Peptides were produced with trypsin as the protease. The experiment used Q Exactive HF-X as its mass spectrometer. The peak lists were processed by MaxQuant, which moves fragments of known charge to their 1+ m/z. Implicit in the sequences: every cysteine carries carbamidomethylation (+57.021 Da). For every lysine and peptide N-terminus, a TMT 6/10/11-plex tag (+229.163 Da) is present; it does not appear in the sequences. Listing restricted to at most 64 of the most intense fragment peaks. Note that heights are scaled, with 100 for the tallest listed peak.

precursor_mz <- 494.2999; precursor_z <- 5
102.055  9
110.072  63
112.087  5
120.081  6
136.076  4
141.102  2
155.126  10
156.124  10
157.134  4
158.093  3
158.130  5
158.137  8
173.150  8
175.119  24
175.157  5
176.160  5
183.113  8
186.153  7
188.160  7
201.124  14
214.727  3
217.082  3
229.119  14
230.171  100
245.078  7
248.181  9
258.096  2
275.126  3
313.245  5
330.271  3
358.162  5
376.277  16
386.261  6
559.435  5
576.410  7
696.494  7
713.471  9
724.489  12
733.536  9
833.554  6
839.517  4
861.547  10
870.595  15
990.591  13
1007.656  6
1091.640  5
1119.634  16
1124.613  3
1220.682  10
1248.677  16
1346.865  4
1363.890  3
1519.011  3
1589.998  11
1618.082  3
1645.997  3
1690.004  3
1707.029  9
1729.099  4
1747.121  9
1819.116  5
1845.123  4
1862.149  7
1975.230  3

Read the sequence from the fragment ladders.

Precursor neutral mass is 2466.463 Da (m/z 494.2999, charge state 5+).

Reading the y ions from the C-terminus, with water plus a proton (19.018) as the start:
y1 376.277: +357.259 = K(+229.16)
y2 733.536: +357.259 = K(+229.16)
y3 870.595: +137.059 = H
y4 1007.656: +137.061 = H
From the final y ion to the full peptide (MH+): 1459.81 = a gap, not read here

The b series goes from the N-terminus, and its starting value is a proton (1.007):
b2 724.489: +723.482 = a gap, perhaps H + K(+229.16), after taking off the terminal +229.16
b3 861.547: +137.058 = H
b4 990.591: +129.044 = E
b5 1119.634: +129.043 = E
b6 1248.677: +129.043 = E

b 1248.677 plus y 1007.656 differs from the neutral mass plus two protons by 212.14 = a gap, perhaps L/I + V

Sequence with mass gaps: <723.482>HEEE<212.14>HHKK.

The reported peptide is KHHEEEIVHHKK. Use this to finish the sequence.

The gap of 723.482 is [+229.1629]-K[+229.1629]H, calculated 723.480.
The gap of 212.14 is IV, calculated 212.152.
The whole peptide comes to 2466.463 Da, against 2466.463 measured.

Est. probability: 99%
Peak identities: 102.06 -> Imm-E, 110.07 -> Imm-H, 230.17 -> tag ion, 376.28 -> y1, 559.44 -> a1, 696.49 -> a2, 724.49 -> b2, 733.54 -> y2, 833.55 -> a3, 861.55 -> b3, 870.60 -> y3, 990.59 -> b4, 1007.66 -> y4, 1091.64 -> a5, 1119.63 -> b5, 1220.68 -> a6, 1248.68 -> b6